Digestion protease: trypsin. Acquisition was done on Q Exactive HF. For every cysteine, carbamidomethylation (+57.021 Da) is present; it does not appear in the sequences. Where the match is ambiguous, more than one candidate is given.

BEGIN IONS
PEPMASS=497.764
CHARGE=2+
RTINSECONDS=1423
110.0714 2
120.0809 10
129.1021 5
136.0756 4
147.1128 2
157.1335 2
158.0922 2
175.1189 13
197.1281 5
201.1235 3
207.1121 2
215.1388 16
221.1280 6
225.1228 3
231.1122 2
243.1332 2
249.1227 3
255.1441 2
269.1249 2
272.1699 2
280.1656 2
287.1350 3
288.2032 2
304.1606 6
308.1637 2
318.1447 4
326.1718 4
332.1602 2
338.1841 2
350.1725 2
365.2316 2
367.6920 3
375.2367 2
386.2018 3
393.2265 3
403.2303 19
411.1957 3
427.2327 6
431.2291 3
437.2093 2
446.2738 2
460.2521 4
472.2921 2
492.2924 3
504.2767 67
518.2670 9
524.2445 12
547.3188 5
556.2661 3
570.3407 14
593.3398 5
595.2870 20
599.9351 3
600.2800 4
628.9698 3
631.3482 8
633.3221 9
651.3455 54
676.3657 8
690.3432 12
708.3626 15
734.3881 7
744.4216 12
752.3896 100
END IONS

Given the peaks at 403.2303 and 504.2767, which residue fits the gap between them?
Measured gap 101.0464 versus residue mass 101.0477: a match to threonine (T).

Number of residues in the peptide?
Number of residues: 8.

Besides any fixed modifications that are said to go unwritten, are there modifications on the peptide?
No, there is none to report.

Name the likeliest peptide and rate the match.
ELTFTVER
Conf.: very high

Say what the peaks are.
ion	m/z
immonium F	120.0809
y1-NH3	158.0922
y1	175.1189
internal TV	201.1235
a2	215.1388
internal TF-CO	221.1280
b2-H2O	225.1228
internal TF-H2O	231.1122
b2	243.1332
internal TF	249.1227
y2-NH3	287.1350
y2	304.1606
y5^2	326.1718
internal TFT-H2O	332.1602
internal TFT	350.1725
y6-H2O^2	367.6920
y3-NH3	386.2018
y3	403.2303
y4	504.2767
y5	651.3455
y6-H2O	734.3881
y6	752.3896

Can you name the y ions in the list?
y1, y2, y3, y4, y5 and y6.

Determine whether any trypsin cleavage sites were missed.
No, none.

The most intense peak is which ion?
The annotation at m/z 752.3896 is y6, which stands for the last 6 residues (TFTVER), charge 1+.

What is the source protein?
ABC transporter domain-containing protein (PPAR00522_LOCUS1619, A0A7S0UKE2, Polytomella parva), residues 497 to 504.